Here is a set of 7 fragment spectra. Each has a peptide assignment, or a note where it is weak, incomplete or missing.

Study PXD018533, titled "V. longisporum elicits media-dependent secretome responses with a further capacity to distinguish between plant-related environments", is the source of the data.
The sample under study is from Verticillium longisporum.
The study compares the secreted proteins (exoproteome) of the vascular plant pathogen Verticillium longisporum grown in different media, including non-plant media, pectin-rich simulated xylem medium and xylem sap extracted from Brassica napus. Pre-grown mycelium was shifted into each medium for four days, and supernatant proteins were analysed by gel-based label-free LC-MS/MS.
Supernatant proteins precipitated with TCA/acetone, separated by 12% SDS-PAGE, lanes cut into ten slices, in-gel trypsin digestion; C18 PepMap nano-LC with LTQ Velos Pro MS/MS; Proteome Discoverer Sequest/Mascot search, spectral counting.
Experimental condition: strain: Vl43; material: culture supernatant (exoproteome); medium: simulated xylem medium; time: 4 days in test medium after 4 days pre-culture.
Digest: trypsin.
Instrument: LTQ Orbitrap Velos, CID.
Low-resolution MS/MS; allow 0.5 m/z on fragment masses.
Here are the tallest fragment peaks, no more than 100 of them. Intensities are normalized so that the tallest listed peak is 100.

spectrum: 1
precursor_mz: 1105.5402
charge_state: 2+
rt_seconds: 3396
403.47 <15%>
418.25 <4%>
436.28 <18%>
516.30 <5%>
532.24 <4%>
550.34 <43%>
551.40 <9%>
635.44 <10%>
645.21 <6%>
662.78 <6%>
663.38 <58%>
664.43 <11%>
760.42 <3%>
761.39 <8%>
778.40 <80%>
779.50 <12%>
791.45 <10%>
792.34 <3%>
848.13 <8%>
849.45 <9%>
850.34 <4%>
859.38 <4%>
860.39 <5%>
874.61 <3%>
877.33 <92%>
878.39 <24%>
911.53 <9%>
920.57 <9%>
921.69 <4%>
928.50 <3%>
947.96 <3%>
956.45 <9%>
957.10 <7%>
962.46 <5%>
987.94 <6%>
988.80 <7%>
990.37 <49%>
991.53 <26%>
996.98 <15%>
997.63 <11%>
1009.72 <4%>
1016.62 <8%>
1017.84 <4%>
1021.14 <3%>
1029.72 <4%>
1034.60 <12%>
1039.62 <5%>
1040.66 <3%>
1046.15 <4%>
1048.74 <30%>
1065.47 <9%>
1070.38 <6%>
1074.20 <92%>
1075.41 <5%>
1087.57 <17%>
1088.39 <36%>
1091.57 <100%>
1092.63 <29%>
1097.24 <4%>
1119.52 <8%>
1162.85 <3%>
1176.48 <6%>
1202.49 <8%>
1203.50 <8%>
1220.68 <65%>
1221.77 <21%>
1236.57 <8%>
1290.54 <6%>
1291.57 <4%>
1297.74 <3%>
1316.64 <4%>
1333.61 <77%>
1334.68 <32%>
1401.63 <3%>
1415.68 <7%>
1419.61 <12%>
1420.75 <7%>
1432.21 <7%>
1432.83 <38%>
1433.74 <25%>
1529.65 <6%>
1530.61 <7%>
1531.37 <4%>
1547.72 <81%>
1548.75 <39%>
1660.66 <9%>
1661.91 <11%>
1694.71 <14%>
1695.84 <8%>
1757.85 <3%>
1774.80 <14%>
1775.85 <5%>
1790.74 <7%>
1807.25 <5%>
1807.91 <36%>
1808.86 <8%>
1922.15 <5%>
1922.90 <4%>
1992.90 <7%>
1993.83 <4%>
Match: unidentified

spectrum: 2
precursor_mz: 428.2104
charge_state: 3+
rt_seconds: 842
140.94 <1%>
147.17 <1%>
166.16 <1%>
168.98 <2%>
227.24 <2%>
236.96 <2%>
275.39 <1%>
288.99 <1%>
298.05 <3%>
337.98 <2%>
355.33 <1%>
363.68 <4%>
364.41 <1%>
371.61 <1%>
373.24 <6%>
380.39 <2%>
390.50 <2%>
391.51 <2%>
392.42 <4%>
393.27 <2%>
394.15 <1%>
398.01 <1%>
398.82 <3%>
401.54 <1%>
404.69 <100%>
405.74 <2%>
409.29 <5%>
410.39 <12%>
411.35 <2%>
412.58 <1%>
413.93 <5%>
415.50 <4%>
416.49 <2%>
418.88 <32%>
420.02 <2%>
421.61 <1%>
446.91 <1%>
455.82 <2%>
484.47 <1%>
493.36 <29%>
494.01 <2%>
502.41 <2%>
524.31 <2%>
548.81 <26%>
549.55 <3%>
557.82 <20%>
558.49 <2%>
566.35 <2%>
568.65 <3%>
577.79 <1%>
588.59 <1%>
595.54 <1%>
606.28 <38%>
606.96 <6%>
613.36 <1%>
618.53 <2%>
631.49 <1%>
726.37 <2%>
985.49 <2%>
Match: APEPEKQ[+0.9840]EPEK
Reliability: 0.98
Other contenders: nothing close
Fragment ions: {"b3": 298.05, "y3": 373.24, "y6++": 380.39, "b7++": 391.51, "y10+++": 404.69, "b8++": 455.82, "y8++": 493.36, "y9-H2O++": 548.81, "y9++": 557.82, "b10++": 568.65, "y10++": 606.28}

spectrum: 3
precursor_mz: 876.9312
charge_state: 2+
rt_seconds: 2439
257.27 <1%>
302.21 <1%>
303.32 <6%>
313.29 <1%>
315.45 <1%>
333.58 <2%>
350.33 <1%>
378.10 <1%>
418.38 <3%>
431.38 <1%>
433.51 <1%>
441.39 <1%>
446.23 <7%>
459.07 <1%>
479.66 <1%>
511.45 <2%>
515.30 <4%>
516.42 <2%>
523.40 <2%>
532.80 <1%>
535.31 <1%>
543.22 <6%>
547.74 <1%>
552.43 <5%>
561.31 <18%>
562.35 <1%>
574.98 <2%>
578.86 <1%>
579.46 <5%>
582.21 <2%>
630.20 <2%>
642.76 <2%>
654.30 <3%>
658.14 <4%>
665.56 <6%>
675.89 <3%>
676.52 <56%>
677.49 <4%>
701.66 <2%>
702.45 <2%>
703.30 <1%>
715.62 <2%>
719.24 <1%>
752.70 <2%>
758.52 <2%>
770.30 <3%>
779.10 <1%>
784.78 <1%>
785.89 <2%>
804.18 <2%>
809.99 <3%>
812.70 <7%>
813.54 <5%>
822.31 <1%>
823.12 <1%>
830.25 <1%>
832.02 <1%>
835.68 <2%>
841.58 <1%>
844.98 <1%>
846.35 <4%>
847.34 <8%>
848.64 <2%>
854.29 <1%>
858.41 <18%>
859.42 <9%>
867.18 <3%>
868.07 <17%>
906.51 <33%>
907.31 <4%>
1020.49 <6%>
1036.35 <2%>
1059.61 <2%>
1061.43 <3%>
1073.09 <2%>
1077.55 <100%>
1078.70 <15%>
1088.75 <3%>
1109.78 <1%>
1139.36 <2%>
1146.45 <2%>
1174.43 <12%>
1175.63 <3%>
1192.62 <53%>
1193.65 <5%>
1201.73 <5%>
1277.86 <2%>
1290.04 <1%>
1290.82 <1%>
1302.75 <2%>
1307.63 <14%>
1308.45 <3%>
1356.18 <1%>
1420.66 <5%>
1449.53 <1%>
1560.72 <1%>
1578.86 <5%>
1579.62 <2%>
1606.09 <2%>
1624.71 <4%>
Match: KGFIDN[+0.9840]GNPGSITFER
Reliability: 0.99
Other contenders: nothing close
Fragment ions: {"a4": 418.38, "b4": 446.23, "b5-H2O": 543.22, "y4": 552.43, "b5": 561.31, "b5 isotope": 562.35, "y12++": 654.30, "y5": 665.56, "b6": 676.52, "b6 isotope": 677.49, "b8": 847.34, "precursor-H2O++": 868.07, "y8": 906.51, "y9": 1020.49, "y10-H2O": 1059.61, "y10": 1077.55, "y10 isotope": 1078.70, "y11-H2O": 1174.43, "y11": 1192.62, "y11 isotope": 1193.65, "b12": 1201.73, "b13": 1302.75, "y12": 1307.63, "y12 isotope": 1308.45, "y13": 1420.66, "b15": 1578.86, "y15": 1624.71}

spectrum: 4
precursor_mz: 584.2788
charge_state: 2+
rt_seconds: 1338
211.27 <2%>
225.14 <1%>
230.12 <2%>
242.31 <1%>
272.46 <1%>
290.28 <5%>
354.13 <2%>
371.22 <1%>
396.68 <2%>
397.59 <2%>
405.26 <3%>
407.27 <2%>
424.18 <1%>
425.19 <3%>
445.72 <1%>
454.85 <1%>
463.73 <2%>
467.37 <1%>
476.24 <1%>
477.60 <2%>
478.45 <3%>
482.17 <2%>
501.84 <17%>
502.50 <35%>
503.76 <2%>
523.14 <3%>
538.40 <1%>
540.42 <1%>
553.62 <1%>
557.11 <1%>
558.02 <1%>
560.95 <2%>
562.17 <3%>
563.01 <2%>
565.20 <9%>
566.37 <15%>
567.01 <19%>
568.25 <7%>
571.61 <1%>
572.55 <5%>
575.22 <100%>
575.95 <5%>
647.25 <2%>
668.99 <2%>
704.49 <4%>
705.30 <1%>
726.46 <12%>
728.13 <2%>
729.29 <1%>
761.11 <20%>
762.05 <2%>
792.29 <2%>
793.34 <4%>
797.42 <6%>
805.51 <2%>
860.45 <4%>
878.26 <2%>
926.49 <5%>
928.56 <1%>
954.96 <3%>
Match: QIEAGTYDE[+14.0157]K
Reliability: 0.90
Other contenders: nothing close
Fragment ions: {"y2": 290.28, "b3-NH3": 354.13, "y3": 405.26, "b4-NH3": 425.19, "y8++": 463.73, "precursor-H2O++": 575.22, "y6": 726.46, "y7": 797.42, "b8-H2O": 860.45, "y8": 926.49}

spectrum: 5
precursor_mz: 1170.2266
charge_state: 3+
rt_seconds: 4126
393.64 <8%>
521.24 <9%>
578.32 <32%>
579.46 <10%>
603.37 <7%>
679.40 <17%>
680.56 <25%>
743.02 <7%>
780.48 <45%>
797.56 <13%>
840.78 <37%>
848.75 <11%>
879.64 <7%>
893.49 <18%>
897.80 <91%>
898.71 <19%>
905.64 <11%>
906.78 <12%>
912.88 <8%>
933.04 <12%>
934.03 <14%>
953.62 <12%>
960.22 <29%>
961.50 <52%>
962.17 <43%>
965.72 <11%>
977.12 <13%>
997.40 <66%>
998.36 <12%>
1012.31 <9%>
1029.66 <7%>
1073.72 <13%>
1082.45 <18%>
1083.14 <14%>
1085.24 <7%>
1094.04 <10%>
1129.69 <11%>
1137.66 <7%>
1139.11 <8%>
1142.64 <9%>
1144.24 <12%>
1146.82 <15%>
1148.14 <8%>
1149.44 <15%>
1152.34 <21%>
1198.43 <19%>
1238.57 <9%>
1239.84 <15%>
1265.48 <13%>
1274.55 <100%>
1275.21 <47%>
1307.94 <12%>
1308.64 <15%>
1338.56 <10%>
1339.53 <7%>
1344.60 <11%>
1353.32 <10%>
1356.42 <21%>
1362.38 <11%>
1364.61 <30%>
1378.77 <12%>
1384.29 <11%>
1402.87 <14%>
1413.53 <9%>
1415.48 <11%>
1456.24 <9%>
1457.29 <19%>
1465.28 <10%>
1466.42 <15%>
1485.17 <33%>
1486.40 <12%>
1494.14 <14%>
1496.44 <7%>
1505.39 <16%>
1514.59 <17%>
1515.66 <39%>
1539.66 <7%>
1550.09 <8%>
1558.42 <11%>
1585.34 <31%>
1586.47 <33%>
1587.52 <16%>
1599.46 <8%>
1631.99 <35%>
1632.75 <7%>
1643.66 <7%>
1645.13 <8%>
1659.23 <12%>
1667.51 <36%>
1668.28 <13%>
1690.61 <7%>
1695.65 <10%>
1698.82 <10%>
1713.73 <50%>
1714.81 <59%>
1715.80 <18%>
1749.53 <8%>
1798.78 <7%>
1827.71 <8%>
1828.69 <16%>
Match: DIFYEEYPASEAVAGANPVMIFQ[+0.9840]AITTGQM[+15.9949]AR at M+1
Reliability: 0.45
Other contenders: DIFYEEYPASEAVAGAN[+0.9840]PVMIFQAITTGQM[+15.9949]AR at M+1, 0.35; DIFYEEYPASEAVAGANPVMIFQAITTGQM[+15.9949]AR at M+2, 0.10
Fragment ions for the first candidate: {"y4": 521.24, "y5": 578.32, "y5 isotope": 579.46, "y6": 679.40, "y13++": 743.02, "y7": 780.48, "y8": 893.49, "y16++": 897.80, "b17-H2O++": 905.64, "b7": 960.22, "y18++": 962.17, "y19++": 997.40, "y21-H2O++": 1073.72, "y21++": 1082.45, "y25++": 1274.55, "b11": 1344.60, "y26++": 1356.42, "b25++": 1364.61, "b12 or b26++": 1415.48, "y28++": 1485.17, "b28++": 1494.14, "b13": 1514.59, "b30++": 1631.99, "b31++": 1667.51, "b16": 1713.73, "b16 isotope": 1714.81, "b17": 1827.71}

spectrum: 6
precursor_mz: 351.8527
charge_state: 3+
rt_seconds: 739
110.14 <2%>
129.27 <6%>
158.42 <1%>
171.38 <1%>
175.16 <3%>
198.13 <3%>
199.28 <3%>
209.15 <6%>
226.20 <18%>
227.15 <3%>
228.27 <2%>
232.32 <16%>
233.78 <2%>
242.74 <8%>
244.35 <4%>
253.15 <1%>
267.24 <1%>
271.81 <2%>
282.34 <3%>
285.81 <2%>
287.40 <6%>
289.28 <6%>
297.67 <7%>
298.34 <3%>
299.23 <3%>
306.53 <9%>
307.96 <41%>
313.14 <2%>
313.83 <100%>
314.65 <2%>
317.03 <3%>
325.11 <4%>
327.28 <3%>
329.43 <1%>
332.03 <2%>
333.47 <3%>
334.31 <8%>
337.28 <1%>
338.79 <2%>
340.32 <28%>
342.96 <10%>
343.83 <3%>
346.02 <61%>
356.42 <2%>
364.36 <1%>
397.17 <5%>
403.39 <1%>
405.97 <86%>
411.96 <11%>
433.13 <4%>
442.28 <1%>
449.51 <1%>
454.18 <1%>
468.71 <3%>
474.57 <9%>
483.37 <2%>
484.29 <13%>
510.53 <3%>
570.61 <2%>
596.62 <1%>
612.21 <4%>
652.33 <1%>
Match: DKVVQHN[+0.9840]GR
Reliability: 0.90
Other contenders: nothing close
Fragment ions: {"H immonium": 110.14, "y1": 175.16, "b2-H2O": 226.20, "y2": 232.32, "y4++": 242.74, "b2": 244.35, "y5++": 306.53, "y8+++": 313.83, "precursor-H2O+++": 346.02, "y7++": 405.97, "b7++": 411.96, "y4": 484.29, "y5": 612.21}

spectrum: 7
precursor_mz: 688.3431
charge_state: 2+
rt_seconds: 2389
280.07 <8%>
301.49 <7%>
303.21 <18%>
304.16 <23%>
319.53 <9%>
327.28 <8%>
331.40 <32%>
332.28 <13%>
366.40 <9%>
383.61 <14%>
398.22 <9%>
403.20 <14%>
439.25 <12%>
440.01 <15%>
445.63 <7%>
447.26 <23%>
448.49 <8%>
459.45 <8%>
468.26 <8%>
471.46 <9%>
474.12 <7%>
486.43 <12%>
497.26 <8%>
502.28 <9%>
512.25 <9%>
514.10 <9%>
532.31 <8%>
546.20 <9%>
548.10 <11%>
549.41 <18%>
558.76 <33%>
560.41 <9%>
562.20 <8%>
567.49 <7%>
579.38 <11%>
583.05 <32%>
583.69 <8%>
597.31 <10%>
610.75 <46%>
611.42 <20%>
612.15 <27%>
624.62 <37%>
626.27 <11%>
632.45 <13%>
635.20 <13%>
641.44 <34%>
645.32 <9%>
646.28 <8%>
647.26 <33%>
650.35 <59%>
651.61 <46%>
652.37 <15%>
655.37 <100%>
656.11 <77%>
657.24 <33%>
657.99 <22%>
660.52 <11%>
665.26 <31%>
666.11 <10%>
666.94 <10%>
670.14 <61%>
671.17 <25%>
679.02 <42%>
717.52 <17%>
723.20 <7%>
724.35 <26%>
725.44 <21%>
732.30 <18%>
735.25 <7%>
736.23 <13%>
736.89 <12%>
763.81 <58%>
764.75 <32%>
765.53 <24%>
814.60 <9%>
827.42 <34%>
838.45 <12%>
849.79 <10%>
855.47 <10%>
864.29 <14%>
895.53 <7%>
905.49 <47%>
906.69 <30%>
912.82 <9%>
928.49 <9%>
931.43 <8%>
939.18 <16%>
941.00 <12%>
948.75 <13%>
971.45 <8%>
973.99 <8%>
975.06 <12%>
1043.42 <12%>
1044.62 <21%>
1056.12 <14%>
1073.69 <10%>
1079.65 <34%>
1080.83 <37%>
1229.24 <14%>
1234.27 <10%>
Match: AGPAC[+71.0371]GLADFVQR
Reliability: 0.70
Other contenders: something else, 0.30
Fragment ions: {"y2": 303.21, "b5": 471.46, "y4-NH3": 532.31, "y4": 549.41, "y11++": 624.62, "b7": 641.44, "precursor-H2O++": 679.02, "y6": 735.25, "b9": 827.42, "y8": 905.49, "b11": 1073.69, "y9": 1079.65}